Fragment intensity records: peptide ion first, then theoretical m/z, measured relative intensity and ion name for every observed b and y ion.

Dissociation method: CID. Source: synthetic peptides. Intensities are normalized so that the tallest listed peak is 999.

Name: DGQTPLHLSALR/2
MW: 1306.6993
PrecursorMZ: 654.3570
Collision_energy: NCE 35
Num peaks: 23
288.203 20 y2
301.114 50 b3
348.711 90 y6^2
359.240 40 y3
402.162 130 b4
405.253 20 y7^2
446.272 200 y4
453.780 250 y8^2
504.303 250 y9^2
559.356 290 y5
567.301 10 b11^2
568.333 40 y10^2
596.844 919 y11^2
612.299 30 b6
696.415 240 y6
749.358 70 b7
809.499 60 y7
862.442 100 b8
906.552 999 y8
949.474 30 b9
1007.600 150 y9
1020.511 20 b10
1133.595 60 b11

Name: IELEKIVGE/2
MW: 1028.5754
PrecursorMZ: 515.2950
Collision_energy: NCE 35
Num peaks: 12
243.134 480 b2
356.218 70 b3
394.232 40 y7^2
417.234 40 y4
441.768 20 b8^2
458.753 40 y8^2
485.261 60 b4
545.329 90 y5
613.356 30 b5
674.372 180 y6
787.456 999 y7
916.499 60 y8

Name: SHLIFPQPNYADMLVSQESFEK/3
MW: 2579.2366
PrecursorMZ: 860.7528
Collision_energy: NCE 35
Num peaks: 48
276.155 30 y2
338.182 40 b3
384.182 20 y6^2
412.227 20 b7^2
423.224 140 y3
427.698 10 y7^2
451.266 80 b4
477.232 20 y8^2
510.256 240 y4
517.775 20 b9^2
533.774 50 y9^2
598.335 130 b5
599.306 160 b10^2
634.825 80 b11^2
639.298 200 y5
656.808 40 y11^2
692.327 100 y12^2
695.388 50 b6
757.858 360 b13^2
767.357 270 y6
773.858 50 y13^2
814.401 999 b14^2
823.446 240 b7
830.880 80 y14^2
854.389 420 y7
863.935 30 b15^2
879.406 220 y15^2
907.451 380 b16^2
943.435 30 y16^2
953.457 559 y8
971.480 230 b17^2
991.962 230 y17^2
1034.542 40 b9
1036.001 599 b18^2
1065.496 200 y18^2
1066.542 180 y9
1079.517 509 b19^2
1122.038 50 y19^2
1153.052 240 b20^2
1178.580 40 y20^2
1197.605 80 b10
1217.573 500 b21^2
1268.642 40 b11
1312.609 70 y11
1383.669 60 b12
1514.710 10 b13
1546.709 10 y13
1627.794 10 b14

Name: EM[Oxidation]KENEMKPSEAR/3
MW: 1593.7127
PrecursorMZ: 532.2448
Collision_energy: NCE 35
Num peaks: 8
246.156 899 y2
280.145 200 y5^2
409.713 599 y7^2
518.726 100 b8^2
559.283 999 y5
595.777 100 y10^2
659.825 200 y11^2
675.289 300 b11^2

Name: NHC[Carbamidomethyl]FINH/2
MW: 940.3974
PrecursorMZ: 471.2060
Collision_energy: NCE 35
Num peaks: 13
156.077 280 y1
252.109 839 b2
270.120 190 y2
345.655 10 y5^2
383.204 100 y3
393.671 50 b6^2
412.140 320 b3
414.185 599 y6^2
530.272 230 y4
559.208 100 b4
672.292 320 b5
690.303 999 y5
786.335 400 b6

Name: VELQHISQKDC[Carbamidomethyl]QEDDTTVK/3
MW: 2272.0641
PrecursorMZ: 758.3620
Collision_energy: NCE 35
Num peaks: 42
229.118 132 b2
246.181 57 y2
282.155 19 y5^2
304.164 38 b5^2
339.669 38 y6^2
342.202 132 b3
347.229 75 y3
360.706 19 b6^2
404.190 57 y7^2
448.277 358 y4
468.251 38 b8^2
470.261 132 b4
532.298 113 b9^2
548.235 170 y9^2
563.304 264 y5
589.812 641 b10^2
605.748 75 y10^2
607.320 245 b5
669.827 358 b11^2
678.330 226 y6
720.404 679 b6
733.856 113 b12^2
777.341 659 y13^2
798.378 38 b13^2
807.436 283 b7
833.883 565 y14^2
855.891 245 b14^2
902.413 999 y15^2
913.405 490 b15^2
935.495 358 b8
963.929 339 b16^2
966.442 189 y16^2
1014.452 189 b17^2
1022.984 528 y17^2
1063.589 226 b9
1087.505 57 y18^2
1095.462 358 y9
1178.616 75 b10
1210.489 302 y10
1338.584 19 y11
1338.647 38 b11
1553.675 38 y13

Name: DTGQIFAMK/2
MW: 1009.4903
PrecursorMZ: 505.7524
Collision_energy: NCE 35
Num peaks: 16
147.113 20 y1
217.082 190 b2
278.153 70 y2
349.190 170 y3
369.204 10 y6^2
397.715 50 y7^2
402.162 120 b4
448.239 70 y8^2
496.259 999 y4
515.246 100 b5
609.343 340 y5
662.314 110 b6
733.352 60 b7
737.401 80 y6
794.423 739 y7
864.392 150 b8

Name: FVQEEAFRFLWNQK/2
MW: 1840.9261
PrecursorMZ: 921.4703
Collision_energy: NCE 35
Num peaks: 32
275.171 30 y2
375.203 60 b3
389.214 200 y3
504.245 50 b4
569.811 30 y8^2
575.294 440 y4
577.785 20 b9^2
605.330 40 y9^2
633.288 40 b5
634.327 50 b10^2
669.851 120 y10^2
688.378 160 y5
704.325 50 b6
727.367 40 b11^2
734.373 110 y11^2
784.388 100 b12^2
798.402 370 y12^2
835.446 260 y6
847.936 250 y13^2
851.393 40 b7
991.547 220 y7
1007.495 360 b8
1138.616 230 y8
1154.563 250 b9
1209.653 220 y9
1267.647 999 b10
1338.695 140 y10
1453.726 569 b11
1467.738 110 y11
1567.769 250 b12
1595.797 40 y12
1695.828 90 b13

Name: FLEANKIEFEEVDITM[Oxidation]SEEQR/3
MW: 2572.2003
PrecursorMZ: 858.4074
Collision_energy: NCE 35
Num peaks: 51
261.160 30 b2
303.178 140 y2
324.651 20 y5^2
390.202 20 b3
398.169 10 y6^2
408.734 30 b7^2
432.220 240 y3
448.693 50 y7^2
461.239 30 b4
473.256 20 b8^2
505.235 60 y8^2
546.790 40 b9^2
561.263 200 y4
562.748 90 y9^2
575.282 50 b5
611.311 110 b10^2
612.282 130 y10^2
648.295 579 y5
675.832 370 b11^2
676.804 140 y11^2
703.377 180 b6
725.367 290 b12^2
741.325 70 y12^2
782.880 999 b13^2
795.330 480 y6
814.859 180 y13^2
816.461 190 b7
839.422 649 b14^2
879.380 150 y14^2
889.946 100 b15^2
896.378 959 y7
935.922 30 y15^2
945.504 220 b8
963.464 340 b16^2
999.970 10 y16^2
1006.980 280 b17^2
1009.462 220 y8
1071.501 440 b18^2
1092.572 160 b9
1124.489 470 y9
1136.022 410 b19^2
1157.031 70 y19^2
1200.052 410 b20^2
1213.573 20 y20^2
1221.615 130 b10
1223.557 80 y10
1350.658 90 b11
1352.600 50 y11
1449.726 90 b12
1564.753 80 b13
1677.837 60 b14